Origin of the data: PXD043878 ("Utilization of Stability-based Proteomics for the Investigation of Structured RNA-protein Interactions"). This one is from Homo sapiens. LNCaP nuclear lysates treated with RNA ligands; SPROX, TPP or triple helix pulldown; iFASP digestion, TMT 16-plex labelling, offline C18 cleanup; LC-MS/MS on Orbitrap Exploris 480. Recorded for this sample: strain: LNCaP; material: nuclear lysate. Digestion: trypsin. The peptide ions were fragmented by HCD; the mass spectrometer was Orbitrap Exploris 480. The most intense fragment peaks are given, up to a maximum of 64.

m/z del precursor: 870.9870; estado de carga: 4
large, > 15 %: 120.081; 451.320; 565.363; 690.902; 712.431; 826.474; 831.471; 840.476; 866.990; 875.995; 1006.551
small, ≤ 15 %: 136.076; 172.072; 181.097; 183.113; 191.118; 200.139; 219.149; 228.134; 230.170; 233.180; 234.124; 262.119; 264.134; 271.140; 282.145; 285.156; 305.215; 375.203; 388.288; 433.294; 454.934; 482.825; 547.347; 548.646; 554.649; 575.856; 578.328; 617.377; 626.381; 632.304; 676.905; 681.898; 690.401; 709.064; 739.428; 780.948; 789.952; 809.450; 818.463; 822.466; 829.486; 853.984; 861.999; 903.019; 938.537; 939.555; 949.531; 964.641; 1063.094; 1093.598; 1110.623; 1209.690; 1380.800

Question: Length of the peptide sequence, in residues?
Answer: Length: 23 residues.

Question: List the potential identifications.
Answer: [+304.2071]-QK[+304.2071]VEGTEPTTAFNLFVGNLNFNK[+304.2071]
Match confidence: very high
Close rivals: none in contention

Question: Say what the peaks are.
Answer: 120.081 is imm(F); 172.072 is int(GN); 200.139 is int(NL-28); 228.134 is int(NL); 234.124 is int(FN-28); 262.119 is int(FN); 271.140 is int(VGN); 285.156 is int(GNL); 305.215 is cleaved tag; 375.203 is int(FNL); 433.294 is b2^2+; 451.320 is y1; 482.825 is b3^2+; 547.347 is b4^2+; 565.363 is y2; 575.856 is b5^2+; 617.377 is b6-18^2+; 626.381 is b6^2+; 632.304 is int(PTTAFN); 681.898 is b7-18^2+; 690.902 is b7^2+; 712.431 is y3; 739.428 is b8^2+; 780.948 is b9-18^2+; 789.952 is b9^2+; 809.450 is y4-17; 826.474 is y4; 831.471 is b10-18^2+; 840.476 is b10^2+; 866.990 is b11-18^2+; 875.995 is b11^2+; 939.555 is y5; 949.531 is b12^2+; 964.641 is b3; 1006.551 is b13^2+; 1063.094 is b14^2+; 1093.598 is y7-17; 1110.623 is y7; 1209.690 is y8; 1380.800 is b7